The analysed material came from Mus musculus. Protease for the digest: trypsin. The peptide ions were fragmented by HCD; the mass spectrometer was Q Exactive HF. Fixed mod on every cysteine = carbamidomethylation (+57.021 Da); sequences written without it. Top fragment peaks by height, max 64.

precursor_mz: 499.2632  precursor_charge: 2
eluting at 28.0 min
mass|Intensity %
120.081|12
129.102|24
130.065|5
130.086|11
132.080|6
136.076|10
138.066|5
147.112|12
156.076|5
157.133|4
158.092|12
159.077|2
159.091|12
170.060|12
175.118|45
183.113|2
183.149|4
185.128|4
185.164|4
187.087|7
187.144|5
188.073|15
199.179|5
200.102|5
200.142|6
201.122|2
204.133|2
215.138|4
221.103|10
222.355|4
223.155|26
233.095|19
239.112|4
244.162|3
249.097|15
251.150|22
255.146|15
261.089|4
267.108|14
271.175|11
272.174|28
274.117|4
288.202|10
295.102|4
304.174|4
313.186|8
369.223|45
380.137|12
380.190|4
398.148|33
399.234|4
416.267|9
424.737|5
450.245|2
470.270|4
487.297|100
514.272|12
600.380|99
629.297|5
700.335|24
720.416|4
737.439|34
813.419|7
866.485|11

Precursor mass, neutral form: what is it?
The calculation (m/z − 1.00728) × 2 returns 996.512 Da.

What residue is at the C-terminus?
It is arginine (R).

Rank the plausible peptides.
1. MEHLAQLR: almost certain, 99%

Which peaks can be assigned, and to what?
157.133 int. LA-CO; 158.092 y1-NH3; 175.118 y1; 185.128 int. LA; 200.102 int. AQ; 223.155 int. HL-CO; 233.095 a2; 239.112 int. EH-CO; 249.097 int. EH-H2O; 251.150 int. HL; 261.089 b2; 267.108 int. EH; 271.175 y2-NH3; 288.202 y2; 313.186 int. LAQ; 369.223 y6++; 380.137 b3-H2O; 380.190 int. EHL; 398.148 b3; 399.234 y3-NH3; 424.737 y7-H2O++; 450.245 int. HLAQ; 470.270 y4-NH3; 487.297 y4; 600.380 y5; 720.416 y6-NH3; 737.439 y6; 866.485 y7